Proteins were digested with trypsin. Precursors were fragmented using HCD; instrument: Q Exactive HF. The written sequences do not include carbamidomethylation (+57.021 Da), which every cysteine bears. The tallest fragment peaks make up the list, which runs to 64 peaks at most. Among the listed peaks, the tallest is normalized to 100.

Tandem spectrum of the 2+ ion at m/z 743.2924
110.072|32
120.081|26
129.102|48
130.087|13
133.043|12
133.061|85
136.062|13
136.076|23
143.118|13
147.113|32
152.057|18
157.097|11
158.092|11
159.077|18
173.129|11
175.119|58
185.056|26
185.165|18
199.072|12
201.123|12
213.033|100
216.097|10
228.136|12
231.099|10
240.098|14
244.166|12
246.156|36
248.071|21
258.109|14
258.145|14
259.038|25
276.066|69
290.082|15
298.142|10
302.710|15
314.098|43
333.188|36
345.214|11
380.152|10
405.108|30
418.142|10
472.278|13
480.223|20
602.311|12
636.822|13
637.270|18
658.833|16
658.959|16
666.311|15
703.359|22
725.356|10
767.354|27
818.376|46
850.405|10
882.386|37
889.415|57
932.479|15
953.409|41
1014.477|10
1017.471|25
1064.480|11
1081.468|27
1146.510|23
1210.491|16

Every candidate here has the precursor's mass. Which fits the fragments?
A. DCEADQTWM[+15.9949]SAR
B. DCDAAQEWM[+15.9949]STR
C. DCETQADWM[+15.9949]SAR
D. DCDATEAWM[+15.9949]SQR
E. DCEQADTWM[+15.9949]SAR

E, namely DCEQADTWM[+15.9949]SAR. b and y ion matches: 9 for A, 3 for B, 8 for C, 2 for D and 11 for E.

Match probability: 99%
Fragment ions:
133.043 imm(C(cam))
158.092 y1-17
175.119 y1
246.156 y2
248.071 a2
276.066 b2
333.188 y3
405.108 b3
418.142 internal CEQ
480.223 y4
666.311 y5
767.354 y6
818.376 y7-64
882.386 y7
889.415 y8-64
953.409 y8
1017.471 y9-64
1081.468 y9